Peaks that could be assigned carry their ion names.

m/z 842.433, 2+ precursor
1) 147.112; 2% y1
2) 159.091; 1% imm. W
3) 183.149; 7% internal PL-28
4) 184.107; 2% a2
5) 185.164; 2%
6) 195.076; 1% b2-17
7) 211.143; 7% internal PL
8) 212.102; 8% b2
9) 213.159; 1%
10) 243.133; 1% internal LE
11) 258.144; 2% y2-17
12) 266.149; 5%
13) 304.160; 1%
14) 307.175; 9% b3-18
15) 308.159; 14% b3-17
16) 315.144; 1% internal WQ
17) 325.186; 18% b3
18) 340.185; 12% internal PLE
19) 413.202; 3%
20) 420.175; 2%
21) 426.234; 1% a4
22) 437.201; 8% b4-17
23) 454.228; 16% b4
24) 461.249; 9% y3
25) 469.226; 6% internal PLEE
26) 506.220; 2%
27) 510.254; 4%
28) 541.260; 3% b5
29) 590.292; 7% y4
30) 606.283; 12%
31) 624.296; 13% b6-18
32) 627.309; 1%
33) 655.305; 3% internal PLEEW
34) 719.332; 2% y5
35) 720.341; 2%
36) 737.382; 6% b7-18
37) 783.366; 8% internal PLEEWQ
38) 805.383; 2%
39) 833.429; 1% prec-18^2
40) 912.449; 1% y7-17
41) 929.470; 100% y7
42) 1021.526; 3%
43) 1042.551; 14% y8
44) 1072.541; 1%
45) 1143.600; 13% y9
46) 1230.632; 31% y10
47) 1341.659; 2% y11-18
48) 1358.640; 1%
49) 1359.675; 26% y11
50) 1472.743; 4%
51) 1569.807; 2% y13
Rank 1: NPLESTIPLEEWQK, almost certain, 99%
Modified residues: none | Molecular formula: C76H118N18O25 | Intensity explained: 88% | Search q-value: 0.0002 | Measured neutral mass: 1682.851 Da

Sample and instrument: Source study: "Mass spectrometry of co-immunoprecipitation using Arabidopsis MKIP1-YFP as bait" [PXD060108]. organism=Arabidopsis thaliana. Sample conditions: strain: Col-0; extract: anti-YFP co-immunoprecipitate. The proteins had been digested by trypsin. Which instrument? Q Exactive. The peak lists were processed by MaxQuant, which moves fragments of known charge to their 1+ m/z.